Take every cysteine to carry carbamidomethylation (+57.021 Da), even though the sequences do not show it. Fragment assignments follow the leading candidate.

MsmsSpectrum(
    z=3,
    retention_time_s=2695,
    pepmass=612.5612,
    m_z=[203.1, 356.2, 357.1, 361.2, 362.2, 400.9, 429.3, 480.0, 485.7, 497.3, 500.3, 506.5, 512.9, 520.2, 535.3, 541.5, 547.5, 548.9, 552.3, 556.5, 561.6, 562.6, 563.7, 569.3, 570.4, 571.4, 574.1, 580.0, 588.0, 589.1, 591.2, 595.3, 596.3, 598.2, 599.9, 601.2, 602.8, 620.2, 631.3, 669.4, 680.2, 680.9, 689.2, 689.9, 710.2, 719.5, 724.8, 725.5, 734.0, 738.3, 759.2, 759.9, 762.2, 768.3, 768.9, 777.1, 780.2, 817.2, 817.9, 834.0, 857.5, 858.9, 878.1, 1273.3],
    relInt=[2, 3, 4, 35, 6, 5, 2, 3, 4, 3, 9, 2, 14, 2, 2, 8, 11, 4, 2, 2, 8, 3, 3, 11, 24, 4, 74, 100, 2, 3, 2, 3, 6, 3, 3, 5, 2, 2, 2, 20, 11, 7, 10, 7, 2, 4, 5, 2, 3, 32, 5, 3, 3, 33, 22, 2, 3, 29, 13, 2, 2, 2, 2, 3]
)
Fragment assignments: 203.1 is b2, 361.2 is y2, 362.2 is y2 isotope, 429.3 is y6++, 485.7 is y7++, 500.3 is b5-H3PO4, 512.9 is y12-H3PO4+++, 569.3 is y8++, 574.1 is b10-H3PO4++, 580.0 is parent-H3PO4+++, 591.2 is y4, 598.2 is b5, 601.2 is b6-H3PO4, 669.4 is y10++, 680.9 is b11++, 689.2 is b12-H3PO4++, 734.0 is y11++, 738.3 is b12++, 768.3 is b7-H3PO4 or y12-H3PO4++, 817.2 is y12++, 834.0 is y13-H3PO4++
Proposed sequence: AMS[Phospho]EVTS[Phospho]LHEDDWR 98%
Mass error: -0.9 ppm; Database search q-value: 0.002; Protein's organism: Mus musculus; Stretches of unproven order: A1-M2, H9-E10, W13-R14

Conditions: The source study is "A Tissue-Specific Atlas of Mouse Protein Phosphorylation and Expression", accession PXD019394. Organism of origin: Mus musculus. Sample details: run type: fraction series; material: testis; extract: phosphopeptides, SCX-IMAC enrichment; fraction: 4. Enzymatic digestion was performed using trypsin. Fragmentation was carried out by CID, with LTQ Orbitrap as the instrument. MS2 resolution: low (0.5 m/z tolerance).